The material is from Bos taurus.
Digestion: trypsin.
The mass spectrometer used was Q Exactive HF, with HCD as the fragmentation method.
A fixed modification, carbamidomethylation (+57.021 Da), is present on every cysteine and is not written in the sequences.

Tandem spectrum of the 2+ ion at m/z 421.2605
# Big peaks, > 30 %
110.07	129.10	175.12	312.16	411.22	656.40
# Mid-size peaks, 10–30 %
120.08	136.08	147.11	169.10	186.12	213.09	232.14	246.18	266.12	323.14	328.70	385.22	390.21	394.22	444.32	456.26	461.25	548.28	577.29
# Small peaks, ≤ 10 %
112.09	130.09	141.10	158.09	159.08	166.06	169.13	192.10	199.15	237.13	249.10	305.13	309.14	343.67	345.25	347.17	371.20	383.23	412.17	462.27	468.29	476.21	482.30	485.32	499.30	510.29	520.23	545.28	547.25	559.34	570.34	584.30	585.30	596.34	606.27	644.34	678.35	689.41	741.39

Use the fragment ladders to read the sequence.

In neutral form, the 2+ precursor at m/z 421.2605 has a mass of 840.506 Da.

y series, reading in from the C-terminus, initial value water plus a proton (19.018):
y1 147.11: +128.09 = K
y2 246.18: +99.07 = V
y3 345.25: +99.07 = V
y4 444.32: +99.07 = V
y5 559.34: +115.02 = D
y6 656.40: +97.06 = P
Beyond the last y ion, up to the whole peptide (MH+): 185.11 = a gap that fits G + K (order open)

b series (read from the N-terminus; start 1.007, a proton):
b2 186.12: +185.11 = a gap that fits G + K (order open)
b 596.34: +410.22 = a gap, not read here
MH+ minus water minus the last b ion: 227.16 = a gap that fits K + V (order open)

Reading, N- to C-terminus: [185.11 Da]PDVVVK (unresolved stretches are given as masses).

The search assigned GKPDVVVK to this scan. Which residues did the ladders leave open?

Gap 185.11 -> GK (185.116)
Total: 840.507 Da calculated, 840.506 Da from the precursor.

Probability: 0.99
Matched peaks: 129.10 y1-18, 656.40 y6, 312.16 internal-PDV, 411.22 internal-PDVV, 186.12 b2, 147.11 y1, 328.70 y6^2, 169.10 b2-17, 444.32 y4, 246.18 y2, 510.29 internal-PDVVV, 345.25 y3, 130.09 y1-17, 559.34 y5, 596.34 b6